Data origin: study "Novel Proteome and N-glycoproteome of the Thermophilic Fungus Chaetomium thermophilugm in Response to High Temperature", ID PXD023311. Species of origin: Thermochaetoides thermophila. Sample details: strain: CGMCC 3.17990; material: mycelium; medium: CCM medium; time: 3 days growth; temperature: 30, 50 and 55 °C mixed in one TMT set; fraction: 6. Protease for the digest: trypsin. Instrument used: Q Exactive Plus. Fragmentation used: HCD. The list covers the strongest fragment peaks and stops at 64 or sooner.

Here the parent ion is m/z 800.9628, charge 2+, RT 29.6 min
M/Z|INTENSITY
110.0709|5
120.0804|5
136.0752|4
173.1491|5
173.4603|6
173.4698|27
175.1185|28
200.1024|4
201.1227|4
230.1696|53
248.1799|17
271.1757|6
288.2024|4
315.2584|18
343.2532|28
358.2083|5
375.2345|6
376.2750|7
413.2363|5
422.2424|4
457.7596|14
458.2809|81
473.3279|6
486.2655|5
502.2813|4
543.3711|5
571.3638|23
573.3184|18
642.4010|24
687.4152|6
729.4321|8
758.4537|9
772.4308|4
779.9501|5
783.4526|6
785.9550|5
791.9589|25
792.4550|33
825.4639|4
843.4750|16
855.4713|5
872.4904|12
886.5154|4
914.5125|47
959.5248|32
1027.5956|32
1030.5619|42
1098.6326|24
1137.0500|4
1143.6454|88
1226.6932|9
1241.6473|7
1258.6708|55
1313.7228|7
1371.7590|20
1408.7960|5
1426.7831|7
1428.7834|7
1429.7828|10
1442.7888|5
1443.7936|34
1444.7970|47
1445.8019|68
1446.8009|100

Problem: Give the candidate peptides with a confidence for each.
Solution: [+229.1629]-LDLASNALAQSLR
Probability: 0.99

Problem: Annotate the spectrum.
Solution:
- y1+, 175.1185
- internal-AQ, 200.1024
- internal-SL, 201.1227
- cleaved tag, 230.1696
- y2-NH3+, 271.1757
- y2+, 288.2024
- a1+, 315.2584
- b1+, 343.2532
- y3-NH3+, 358.2083
- y3+, 375.2345
- b2+, 458.2809
- y4-NH3+, 486.2655
- a3+, 543.3711
- b3+, 571.3638
- b4+, 642.4010
- y6+, 687.4152
- b5+, 729.4321
- y7+, 758.4537
- prec-H2O++, 791.9589
- prec-NH3++, 792.4550
- b6-H2O+, 825.4639
- b6+, 843.4750
- y8-NH3+, 855.4713
- y8+, 872.4904
- a7+, 886.5154
- b7+, 914.5125
- y9+, 959.5248
- b8+, 1027.5956
- y10+, 1030.5619
- b9+, 1098.6326
- y11+, 1143.6454
- b10+, 1226.6932
- y12-NH3+, 1241.6473
- y12+, 1258.6708
- b11+, 1313.7228
- b12-H2O+, 1408.7960

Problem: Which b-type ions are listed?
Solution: b1, b2, b3, b4, b5, b6, b7, b8, b9, b10 and b11.

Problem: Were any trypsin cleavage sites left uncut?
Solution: No.

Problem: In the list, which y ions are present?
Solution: y1, y2, y3, y6, y7, y8, y9, y10, y11 and y12.

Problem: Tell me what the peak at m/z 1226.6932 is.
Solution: The m/z 1226.6932 peak is b10+, meaning the first 10 residues (LDLASNALAQ), charge 1+.